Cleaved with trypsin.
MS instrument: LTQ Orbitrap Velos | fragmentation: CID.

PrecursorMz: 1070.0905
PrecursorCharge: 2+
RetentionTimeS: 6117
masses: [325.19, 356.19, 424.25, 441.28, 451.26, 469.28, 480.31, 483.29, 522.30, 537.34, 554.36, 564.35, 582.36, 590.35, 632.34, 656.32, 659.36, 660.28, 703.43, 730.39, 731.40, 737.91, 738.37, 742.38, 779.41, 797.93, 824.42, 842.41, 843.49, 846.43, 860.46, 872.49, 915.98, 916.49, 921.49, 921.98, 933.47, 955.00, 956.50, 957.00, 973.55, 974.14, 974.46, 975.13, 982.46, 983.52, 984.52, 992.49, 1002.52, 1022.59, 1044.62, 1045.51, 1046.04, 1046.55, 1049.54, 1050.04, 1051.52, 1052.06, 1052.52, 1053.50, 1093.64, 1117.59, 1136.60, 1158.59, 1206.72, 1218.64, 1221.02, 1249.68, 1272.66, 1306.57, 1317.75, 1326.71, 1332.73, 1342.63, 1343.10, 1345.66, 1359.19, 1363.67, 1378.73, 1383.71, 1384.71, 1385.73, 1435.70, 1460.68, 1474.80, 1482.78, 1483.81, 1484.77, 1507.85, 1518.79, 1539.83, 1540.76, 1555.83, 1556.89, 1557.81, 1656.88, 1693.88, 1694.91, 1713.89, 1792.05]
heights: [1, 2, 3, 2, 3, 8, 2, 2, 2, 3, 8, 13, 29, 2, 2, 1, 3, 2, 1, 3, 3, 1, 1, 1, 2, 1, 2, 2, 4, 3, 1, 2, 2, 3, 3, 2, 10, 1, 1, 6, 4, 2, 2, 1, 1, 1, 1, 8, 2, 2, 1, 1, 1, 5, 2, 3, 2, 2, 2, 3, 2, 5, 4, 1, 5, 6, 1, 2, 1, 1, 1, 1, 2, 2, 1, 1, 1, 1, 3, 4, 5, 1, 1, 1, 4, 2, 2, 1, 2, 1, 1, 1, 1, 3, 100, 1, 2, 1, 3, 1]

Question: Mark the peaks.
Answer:
632.34 → y5
731.40 → y6 +V
846.43 → y7 +D
933.47 → y8 +S
1046.55 → y9 +I
1117.59 → y10 +A
1218.64 → y11 +T
1557.81 → y14 +PQ[Deamidated]L
779.41 → y14++
1656.88 → y15 +V
1713.89 → y16 +G
921.49 → y18++ +GA
957.00 → y19++ +A
483.29 → b6
582.36 → b7 +V
1022.59 → b11
1093.64 → b12 +A
1206.72 → b13 +I
1507.85 → b16 +SDV
1539.83 → y14-H2O
1540.76 → y14-NH3
564.35 → b7-H2O
554.36 → a7
325.19 → internal AGVP

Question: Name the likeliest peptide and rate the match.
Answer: IIAGAGVPQ[Deamidated]LTAISDVWQ[Deamidated]VAK - 95%

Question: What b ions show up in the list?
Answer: b6, b7, b11, b12, b13 and b16.